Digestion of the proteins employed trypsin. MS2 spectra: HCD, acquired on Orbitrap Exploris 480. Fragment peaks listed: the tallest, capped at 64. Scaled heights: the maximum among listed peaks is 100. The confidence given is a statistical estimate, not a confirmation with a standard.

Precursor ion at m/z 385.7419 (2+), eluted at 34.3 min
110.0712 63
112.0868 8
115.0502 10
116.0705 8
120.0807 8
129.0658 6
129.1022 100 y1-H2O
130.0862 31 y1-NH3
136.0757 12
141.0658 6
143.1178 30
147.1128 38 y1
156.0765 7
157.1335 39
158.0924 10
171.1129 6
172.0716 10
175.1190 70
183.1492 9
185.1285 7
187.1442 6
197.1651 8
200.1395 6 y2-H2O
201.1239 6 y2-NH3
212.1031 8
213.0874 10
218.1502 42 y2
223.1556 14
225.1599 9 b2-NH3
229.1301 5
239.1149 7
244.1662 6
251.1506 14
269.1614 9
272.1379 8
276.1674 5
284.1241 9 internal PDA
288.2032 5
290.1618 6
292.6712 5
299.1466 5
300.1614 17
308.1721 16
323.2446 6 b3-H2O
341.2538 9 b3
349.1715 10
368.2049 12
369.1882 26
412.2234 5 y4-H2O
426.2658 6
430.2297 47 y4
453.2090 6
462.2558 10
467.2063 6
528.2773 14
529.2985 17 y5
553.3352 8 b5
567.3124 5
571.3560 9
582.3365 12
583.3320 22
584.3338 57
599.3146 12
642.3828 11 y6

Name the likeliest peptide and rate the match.
KLVPDAK
Confidence: probable